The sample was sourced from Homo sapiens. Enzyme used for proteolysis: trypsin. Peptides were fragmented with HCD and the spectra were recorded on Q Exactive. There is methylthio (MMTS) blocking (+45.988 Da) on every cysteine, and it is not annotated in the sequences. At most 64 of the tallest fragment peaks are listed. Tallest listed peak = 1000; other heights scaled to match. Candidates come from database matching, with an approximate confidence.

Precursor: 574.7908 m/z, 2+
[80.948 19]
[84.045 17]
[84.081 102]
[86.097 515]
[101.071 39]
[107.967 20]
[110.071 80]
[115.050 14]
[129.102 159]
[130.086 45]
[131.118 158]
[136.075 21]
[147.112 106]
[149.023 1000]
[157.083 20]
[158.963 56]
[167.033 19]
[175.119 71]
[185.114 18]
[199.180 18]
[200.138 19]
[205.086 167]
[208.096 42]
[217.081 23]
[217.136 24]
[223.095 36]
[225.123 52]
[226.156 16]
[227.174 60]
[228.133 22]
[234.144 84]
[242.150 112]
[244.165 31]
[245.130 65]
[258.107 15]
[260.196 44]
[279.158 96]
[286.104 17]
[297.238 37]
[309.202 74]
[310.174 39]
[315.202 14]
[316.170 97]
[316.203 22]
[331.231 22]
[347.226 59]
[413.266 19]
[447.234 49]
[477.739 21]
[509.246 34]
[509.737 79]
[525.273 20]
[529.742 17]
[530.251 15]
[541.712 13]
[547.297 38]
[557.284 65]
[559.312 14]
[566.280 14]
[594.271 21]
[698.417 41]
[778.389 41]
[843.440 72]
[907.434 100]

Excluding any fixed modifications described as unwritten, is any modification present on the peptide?
Yes, as follows: oxidation on M6.

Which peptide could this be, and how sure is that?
{"LQEALM[Oxidation]HYK": "99%"}

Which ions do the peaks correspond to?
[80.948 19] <none>
[84.045 17] <immonium E-H2O>
[84.081 102] <immonium K-NH3>
[86.097 515] <immonium L/I>
[101.071 39] <immonium Q>
[107.967 20] <none>
[110.071 80] <immonium H>
[115.050 14] <none>
[129.102 159] <y1-H2O+>
[130.086 45] <y1-NH3+>
[131.118 158] <none>
[136.075 21] <immonium Y>
[147.112 106] <y1+>
[149.023 1000] <none>
[157.083 20] <none>
[158.963 56] <none>
[167.033 19] <none>
[175.119 71] <none>
[185.114 18] <none>
[199.180 18] <none>
[200.138 19] <none>
[205.086 167] <none>
[208.096 42] <none>
[217.081 23] <none>
[217.136 24] <none>
[223.095 36] <none>
[225.123 52] <b2-NH3+>
[226.156 16] <none>
[227.174 60] <none>
[228.133 22] <none>
[234.144 84] <none>
[242.150 112] <b2+>
[244.165 31] <none>
[245.130 65] <none>
[258.107 15] <none>
[260.196 44] <none>
[279.158 96] <none>
[286.104 17] <none>
[297.238 37] <none>
[309.202 74] <none>
[310.174 39] <y2+>
[315.202 14] <none>
[316.170 97] <none>
[316.203 22] <none>
[331.231 22] <none>
[347.226 59] <none>
[413.266 19] <none>
[447.234 49] <y3+>
[477.739 21] <none>
[509.246 34] <y8-H2O++>
[509.737 79] <y8-NH3++>
[525.273 20] <none>
[529.742 17] <none>
[530.251 15] <none>
[541.712 13] <none>
[547.297 38] <none>
[557.284 65] <none>
[559.312 14] <none>
[566.280 14] <p-NH3++>
[594.271 21] <y4+>
[698.417 41] <none>
[778.389 41] <y6+>
[843.440 72] <none>
[907.434 100] <y7+>

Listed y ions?
y1, y2, y3, y4, y6 and y7.

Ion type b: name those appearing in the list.
b2.

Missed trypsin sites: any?
No site was missed.

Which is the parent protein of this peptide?
UDP-N-acetylglucosamine--peptide N-acetylglucosaminyltransferase 110 kDa subunit (OGT, O15294), residues 377 to 385.